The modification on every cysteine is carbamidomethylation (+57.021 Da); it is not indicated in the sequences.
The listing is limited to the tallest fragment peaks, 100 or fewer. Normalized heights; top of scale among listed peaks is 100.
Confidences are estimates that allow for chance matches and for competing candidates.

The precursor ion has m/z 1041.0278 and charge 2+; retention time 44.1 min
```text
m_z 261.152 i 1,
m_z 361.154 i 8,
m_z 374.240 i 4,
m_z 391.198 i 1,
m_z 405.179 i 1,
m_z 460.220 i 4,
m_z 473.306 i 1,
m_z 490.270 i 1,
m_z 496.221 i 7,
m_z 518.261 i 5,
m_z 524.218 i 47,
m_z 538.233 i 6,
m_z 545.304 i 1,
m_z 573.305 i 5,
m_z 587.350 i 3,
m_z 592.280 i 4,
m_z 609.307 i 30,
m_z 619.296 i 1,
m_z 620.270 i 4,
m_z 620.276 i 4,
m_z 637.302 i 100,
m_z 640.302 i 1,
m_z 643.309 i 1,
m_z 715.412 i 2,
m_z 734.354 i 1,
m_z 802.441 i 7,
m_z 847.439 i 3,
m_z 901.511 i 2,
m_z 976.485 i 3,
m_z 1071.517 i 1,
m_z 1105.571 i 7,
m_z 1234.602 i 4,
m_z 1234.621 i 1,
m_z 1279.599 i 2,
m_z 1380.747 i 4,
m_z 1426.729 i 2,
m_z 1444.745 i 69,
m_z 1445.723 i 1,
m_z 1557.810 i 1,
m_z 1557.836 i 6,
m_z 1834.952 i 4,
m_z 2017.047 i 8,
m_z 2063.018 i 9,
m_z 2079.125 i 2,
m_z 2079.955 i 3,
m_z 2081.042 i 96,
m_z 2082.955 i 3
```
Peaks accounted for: y2 at 261.152 | y3 at 374.240 | y4 at 473.306 | y5 at 587.350 | y6 at 715.412 | y7 at 802.441 | y8 at 901.511 | y10 at 1105.571 | y11 at 1234.602 | y13 at 1444.745 | y14 at 1557.836 | y16 at 1834.952 | b3 at 361.154 | b4 at 524.218 | b5 at 637.302 | b6 at 734.354 | b7 at 847.439 | b8 at 976.485 | b11 at 1279.599 | y13-CH4SO at 1380.747 | y13-H2O at 1426.729 | b4-CH4SO at 460.220 | b5-CH4SO at 573.305 | b5-H2O at 619.296 | b5-NH3 at 620.276 | a4 at 496.221 | a5 at 609.307 | precursor at 2081.042 | internal NYI at 391.198 | internal PIEGM[Oxidation]V at 643.309
Sequences that fit:
* M[Oxidation]VNYIPIEGM[Oxidation]VSQNVLNK 99%
Mods: oxidation on M1 and oxidation on M10
Elemental formula: C90H149N23O29S2
Calculated mass: 2080.0333 Da
Precursor mass error: +3.7 ppm
Share of listed intensity explained: 89%
Bond coverage: 14 of 17
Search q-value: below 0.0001
Neutral mass: 2080.041 Da
Stretches of unproven order: M1-V2, G9-M10, N17-K18

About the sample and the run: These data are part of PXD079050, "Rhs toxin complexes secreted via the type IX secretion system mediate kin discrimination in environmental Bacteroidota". This one is from Chryseobacterium nematophagum. Recorded for this sample: material: culture supernatant (secreted proteins); genotype: wild type; time: overnight culture; extract: TCA precipitation. The protease here was trypsin. Instrument = timsTOF HT.